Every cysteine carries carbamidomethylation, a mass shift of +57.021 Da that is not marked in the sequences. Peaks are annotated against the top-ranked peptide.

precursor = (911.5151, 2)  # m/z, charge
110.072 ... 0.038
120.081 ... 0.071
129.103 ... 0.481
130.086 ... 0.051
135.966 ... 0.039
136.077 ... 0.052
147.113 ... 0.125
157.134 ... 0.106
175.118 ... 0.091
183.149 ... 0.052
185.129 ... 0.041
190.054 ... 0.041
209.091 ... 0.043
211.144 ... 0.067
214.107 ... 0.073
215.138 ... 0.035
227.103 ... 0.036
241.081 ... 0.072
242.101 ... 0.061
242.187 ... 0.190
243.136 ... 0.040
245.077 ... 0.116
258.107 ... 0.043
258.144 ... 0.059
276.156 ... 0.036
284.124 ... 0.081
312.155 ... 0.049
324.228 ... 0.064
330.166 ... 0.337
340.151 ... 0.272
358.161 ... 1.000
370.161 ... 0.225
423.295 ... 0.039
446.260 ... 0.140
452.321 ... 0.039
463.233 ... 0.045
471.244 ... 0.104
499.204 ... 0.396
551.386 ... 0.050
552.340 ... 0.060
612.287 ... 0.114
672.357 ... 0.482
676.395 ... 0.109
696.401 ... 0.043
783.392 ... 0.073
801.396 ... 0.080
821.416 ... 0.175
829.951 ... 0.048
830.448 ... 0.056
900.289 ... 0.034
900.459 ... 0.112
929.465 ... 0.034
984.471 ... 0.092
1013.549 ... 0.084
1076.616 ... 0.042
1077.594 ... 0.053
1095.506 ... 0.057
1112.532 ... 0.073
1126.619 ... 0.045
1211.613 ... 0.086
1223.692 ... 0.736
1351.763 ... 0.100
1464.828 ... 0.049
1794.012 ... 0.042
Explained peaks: y1-H2O at 129.103, y1-NH3 at 130.086, y1 at 147.113, internal PL-CO at 183.149, internal EP-H2O at 209.091, internal PL at 211.144, internal TI at 215.138, internal EP at 227.103, internal IK at 242.187, internal LE at 243.136, b2 at 245.077, y2-H2O at 258.144, y2 at 276.156, internal PEG at 284.124, internal PLL at 324.228, a3 at 330.166, b3-H2O at 340.151, b3 at 358.161, internal PLLV at 423.295, y4 at 446.260, internal IIKP at 452.321, b4 at 471.244, internal PLLVE at 552.340, y6 at 672.357, y12²⁺ at 676.395, b6 at 696.401, y7-H2O at 783.392, y7 at 801.396, b15-NH3²⁺ at 829.951, b15-NH3²⁺ M+1 at 830.448, y8 at 900.459, y9 at 1013.549, y10 at 1126.619, y11 at 1223.692, y12 at 1351.763
Suggested sequence: (+27.99)-DTIIKPLLVEPEGLEK - very likely, 85%; else anything else - long shot, 15%
Formula: C83H140N18O27
Precursor mass error: +1.2 ppm
Explained intensity: 70%
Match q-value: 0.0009
From protein: Alpha-2-macroglobulin (A2M, Q7SIH1)
Location: 898-913
Organism: Bos taurus
Order taken from the database: D1-T2, P11-E12, G13-L14

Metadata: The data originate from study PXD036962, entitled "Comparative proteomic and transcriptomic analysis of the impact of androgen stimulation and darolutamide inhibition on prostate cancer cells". Material from Homo sapiens was analysed. VCaP cells lysed in 5% SDS, trypsin digestion (S-trap), high-pH reverse phase fractionation into 6 fractions, 2 h nanoLC-MS/MS on Q Exactive Plus, label-free quantification with MaxQuant. Sample details: strain: VCaP; material: prostate cancer cell line. Peptides were generated by digestion with trypsin. Recorded with HCD fragmentation (instrument: Q Exactive Plus).